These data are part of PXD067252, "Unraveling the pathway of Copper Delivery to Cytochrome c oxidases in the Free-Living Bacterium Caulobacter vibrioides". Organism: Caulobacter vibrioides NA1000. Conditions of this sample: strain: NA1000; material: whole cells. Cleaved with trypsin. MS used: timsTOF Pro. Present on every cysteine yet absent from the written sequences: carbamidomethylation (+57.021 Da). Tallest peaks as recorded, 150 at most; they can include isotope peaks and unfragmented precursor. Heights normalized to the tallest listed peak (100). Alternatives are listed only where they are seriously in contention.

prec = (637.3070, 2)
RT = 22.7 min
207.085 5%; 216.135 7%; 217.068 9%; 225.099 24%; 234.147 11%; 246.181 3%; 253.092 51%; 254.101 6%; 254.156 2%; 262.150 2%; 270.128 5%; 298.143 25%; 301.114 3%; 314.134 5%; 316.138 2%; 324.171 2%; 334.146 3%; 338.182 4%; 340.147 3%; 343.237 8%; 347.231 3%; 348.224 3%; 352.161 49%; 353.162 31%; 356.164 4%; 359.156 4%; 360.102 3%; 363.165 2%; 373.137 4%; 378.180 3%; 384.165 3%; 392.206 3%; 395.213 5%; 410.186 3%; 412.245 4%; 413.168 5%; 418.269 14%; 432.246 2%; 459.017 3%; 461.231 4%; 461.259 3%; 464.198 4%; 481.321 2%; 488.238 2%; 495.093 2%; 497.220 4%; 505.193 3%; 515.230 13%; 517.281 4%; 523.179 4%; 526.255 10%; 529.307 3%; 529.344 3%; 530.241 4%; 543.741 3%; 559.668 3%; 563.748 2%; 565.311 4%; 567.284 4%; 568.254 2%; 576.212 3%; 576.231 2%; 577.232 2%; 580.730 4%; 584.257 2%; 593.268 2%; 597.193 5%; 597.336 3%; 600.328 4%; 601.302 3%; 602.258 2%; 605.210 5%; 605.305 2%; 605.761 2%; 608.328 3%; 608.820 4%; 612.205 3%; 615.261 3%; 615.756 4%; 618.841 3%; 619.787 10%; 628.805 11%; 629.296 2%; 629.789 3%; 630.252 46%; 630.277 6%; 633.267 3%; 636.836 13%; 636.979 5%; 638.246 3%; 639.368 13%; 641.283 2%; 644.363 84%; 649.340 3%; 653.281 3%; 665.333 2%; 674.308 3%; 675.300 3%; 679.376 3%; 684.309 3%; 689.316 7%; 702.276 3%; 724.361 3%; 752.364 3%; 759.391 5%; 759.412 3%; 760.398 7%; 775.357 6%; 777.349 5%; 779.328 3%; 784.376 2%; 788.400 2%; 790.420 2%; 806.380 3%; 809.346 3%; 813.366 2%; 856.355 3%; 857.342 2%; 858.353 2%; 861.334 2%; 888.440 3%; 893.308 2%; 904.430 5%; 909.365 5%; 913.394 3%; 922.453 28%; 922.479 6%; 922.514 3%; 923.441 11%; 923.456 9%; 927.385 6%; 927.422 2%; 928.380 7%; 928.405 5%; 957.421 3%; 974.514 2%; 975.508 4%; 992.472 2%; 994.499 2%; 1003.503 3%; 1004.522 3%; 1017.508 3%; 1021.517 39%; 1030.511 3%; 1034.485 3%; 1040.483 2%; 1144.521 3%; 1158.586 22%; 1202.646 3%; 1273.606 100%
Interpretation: DHVYDPEAISK
Match confidence: firm, 99%
Other possibilities: none in contention
PTMs: none; Elemental formula: C56H84N14O20; Error: +0.6 ppm; Explained intensity: 55%; Bonds covered: 8 of 10; Protein match: Lysozyme family protein (CCNA_00583, A0A0H3C654); Position in protein: 424-434; Taxon: Caulobacter vibrioides; Stretches of unproven order: P6-E7, S10-K11
What each peak is: 1273.606 precursor, 644.363 y6, 253.092 b2, 352.161 b3, 630.252 b5, 1021.517 y9, 922.453 y8, 298.143 internal PEA, 225.099 a2, 1158.586 y10, 418.269 y4, 515.230 b4, 628.805 precursor-NH3^2, 234.147 y2, 216.135 y2-H2O, 927.385 b8, 413.168 internal DPEA, 904.430 y8-H2O, 759.391 y7, 909.365 b8-H2O, 464.198 b8^2, 497.220 b4-H2O, 347.231 y3, 505.193 internal YDPE, 529.307 y5-H2O, 334.146 b3-H2O, 856.355 b7, 1003.503 y9-H2O, 602.258 a5, 1040.483 b9, 324.171 a3